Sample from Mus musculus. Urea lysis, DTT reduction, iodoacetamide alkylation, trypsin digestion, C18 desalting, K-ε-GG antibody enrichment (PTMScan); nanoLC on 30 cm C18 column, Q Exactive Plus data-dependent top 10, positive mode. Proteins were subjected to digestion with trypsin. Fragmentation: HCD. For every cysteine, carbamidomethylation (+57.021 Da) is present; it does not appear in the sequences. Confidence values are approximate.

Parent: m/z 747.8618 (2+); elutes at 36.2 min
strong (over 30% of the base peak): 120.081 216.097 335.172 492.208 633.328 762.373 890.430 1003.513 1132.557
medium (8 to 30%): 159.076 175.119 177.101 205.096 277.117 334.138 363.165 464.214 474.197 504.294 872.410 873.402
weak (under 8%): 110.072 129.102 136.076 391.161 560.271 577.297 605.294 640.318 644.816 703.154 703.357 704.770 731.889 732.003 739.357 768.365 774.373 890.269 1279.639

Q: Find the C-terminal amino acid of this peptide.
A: Arginine, symbol R.

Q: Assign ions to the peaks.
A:
- y(1), 175.119
- y(3), 504.294
- y(4), 633.328
- y(5), 762.373
- y(6), 890.430
- y(7), 1003.513
- y(8), 1132.557
- y(9), 1279.639
- y(9) 2+, 640.318
- b(2), 159.076
- b(3), 216.097
- b(4), 363.165
- b(5), 492.208
- b(6), 605.294
- y(6)-H2O, 872.410
- y(6)-NH3, 873.402
- b(5)-H2O, 474.197
- a(4), 335.172
- a(5), 464.214
- a(6), 577.297
- precursor-NH3 2+, 739.357
- GF-CO internal, 177.101
- GF internal, 205.096
- FE internal, 277.117
- GFE internal, 334.138
- GGFE internal, 391.161
- imm. F, 120.081

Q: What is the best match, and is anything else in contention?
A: TGGFEIQEESK[GG]R
How sure: 99%